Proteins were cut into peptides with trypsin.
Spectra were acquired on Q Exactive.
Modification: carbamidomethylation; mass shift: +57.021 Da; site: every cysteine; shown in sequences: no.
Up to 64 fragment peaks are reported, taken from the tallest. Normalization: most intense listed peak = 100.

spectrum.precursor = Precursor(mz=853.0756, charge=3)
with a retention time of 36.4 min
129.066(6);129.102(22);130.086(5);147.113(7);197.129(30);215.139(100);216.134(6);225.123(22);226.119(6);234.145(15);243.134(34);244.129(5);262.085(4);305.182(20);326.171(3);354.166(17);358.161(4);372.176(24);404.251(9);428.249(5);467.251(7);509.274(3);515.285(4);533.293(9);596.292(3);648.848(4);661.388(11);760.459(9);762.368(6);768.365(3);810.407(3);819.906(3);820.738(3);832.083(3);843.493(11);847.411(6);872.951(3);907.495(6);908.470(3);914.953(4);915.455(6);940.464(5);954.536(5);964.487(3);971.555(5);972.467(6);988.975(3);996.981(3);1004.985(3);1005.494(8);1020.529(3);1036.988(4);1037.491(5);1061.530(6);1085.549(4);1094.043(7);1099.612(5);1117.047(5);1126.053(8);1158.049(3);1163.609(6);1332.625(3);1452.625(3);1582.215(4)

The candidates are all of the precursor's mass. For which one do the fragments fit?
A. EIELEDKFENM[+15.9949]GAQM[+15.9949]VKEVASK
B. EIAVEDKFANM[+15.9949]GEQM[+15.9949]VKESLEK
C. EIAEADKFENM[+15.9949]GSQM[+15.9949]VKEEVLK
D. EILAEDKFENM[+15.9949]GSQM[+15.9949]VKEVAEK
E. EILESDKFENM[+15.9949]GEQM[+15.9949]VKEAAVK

Chosen: A (EIELEDKFENM[+15.9949]GAQM[+15.9949]VKEVASK). Count of matched b and y ions: 15 for A, 3 for B, 3 for C, 3 for D and 4 for E.

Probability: 0.99
Annotated peaks: {"a2": 215.139, "b2": 243.134, "b3": 372.176, "y1-H2O": 129.102, "b2-H2O": 225.123, "y3": 305.182, "b3-H2O": 354.166, "y2": 234.145, "y8-CH4SO": 843.493, "y6": 661.388, "y5": 533.293, "y4": 404.251, "y7": 760.459, "y18-CH4SO²⁺ M+1": 1005.494, "y20-CH4SO²⁺": 1126.053, "y1": 147.113, "b4-H2O": 467.251, "GA internal": 129.066, "y11": 1163.609, "y2-H2O": 216.134, "y16²⁺ M+1": 915.455, "y8": 907.495, "y17²⁺": 972.467, "KEVA internal": 428.249, "y18²⁺ M+1": 1037.491, "DK internal": 244.129, "y9-CH4SO": 971.555, "y1-NH3": 130.086, "y11-CH4SO": 1099.612, "y17-CH4SO²⁺": 940.464, "LED internal": 358.161, "NM[+15.9949] internal": 262.085, "y5-H2O": 515.285, "y16²⁺": 914.953, "y18²⁺": 1036.988, "y18-CH4SO²⁺": 1004.985, "y20²⁺": 1158.049, "y14-H2O²⁺": 768.365, "b5-H2O": 596.292, "y9-H2O²⁺": 509.274}